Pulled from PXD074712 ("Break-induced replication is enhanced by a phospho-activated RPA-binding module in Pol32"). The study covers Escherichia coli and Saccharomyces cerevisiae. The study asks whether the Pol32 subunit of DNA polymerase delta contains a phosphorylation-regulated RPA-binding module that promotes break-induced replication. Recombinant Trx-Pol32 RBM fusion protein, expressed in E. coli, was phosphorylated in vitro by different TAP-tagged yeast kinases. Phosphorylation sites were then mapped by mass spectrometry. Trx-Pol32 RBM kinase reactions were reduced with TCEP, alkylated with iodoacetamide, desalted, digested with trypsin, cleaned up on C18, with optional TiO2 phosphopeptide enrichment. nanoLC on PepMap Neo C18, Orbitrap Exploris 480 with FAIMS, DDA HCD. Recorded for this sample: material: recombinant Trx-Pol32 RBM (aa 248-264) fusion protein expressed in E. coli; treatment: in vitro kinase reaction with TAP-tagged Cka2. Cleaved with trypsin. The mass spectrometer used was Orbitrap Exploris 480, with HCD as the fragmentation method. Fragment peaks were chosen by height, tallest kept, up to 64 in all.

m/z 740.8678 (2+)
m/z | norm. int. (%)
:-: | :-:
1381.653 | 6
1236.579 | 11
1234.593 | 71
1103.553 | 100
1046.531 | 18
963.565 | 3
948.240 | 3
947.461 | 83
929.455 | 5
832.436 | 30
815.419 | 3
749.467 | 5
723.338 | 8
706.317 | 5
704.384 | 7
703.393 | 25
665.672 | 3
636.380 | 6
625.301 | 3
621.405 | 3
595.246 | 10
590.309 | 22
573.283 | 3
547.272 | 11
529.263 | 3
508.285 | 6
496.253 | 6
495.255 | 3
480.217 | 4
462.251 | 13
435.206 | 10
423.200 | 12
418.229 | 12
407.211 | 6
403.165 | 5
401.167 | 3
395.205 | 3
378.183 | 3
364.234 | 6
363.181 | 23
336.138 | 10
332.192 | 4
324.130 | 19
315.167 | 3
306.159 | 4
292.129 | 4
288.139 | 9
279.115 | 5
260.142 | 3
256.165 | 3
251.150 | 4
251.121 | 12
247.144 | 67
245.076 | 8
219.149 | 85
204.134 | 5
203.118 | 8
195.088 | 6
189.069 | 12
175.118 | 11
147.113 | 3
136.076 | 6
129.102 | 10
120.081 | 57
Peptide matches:
1. VFMGVDELQVGMR	0.99
PTMs: none | Elemental formula: C64H105N17O19S2 | Precursor error: -0.2 ppm | Bond coverage: 12 of 12 | Specificity: one end was not made by the enzyme | Stretches of unproven order: none
Peak annotations:
120.08: imm. F
175.12: y1
189.07: MG internal
219.15: a2
245.08: DE internal
247.14: b2
251.12: FM-CO internal
279.12: FM internal
288.14: MGV internal
306.16: y2
336.14: FMG internal
363.18: y3
378.18: b3
401.17: GVDE internal
403.17: MGVD internal
407.21: a4
435.21: b4
462.25: y4
573.28: y5-NH3
590.31: y5
703.39: y6
832.44: y7
929.46: y8-H2O
947.46: y8
1046.53: y9
1103.55: y10
1234.59: y11
1381.65: y12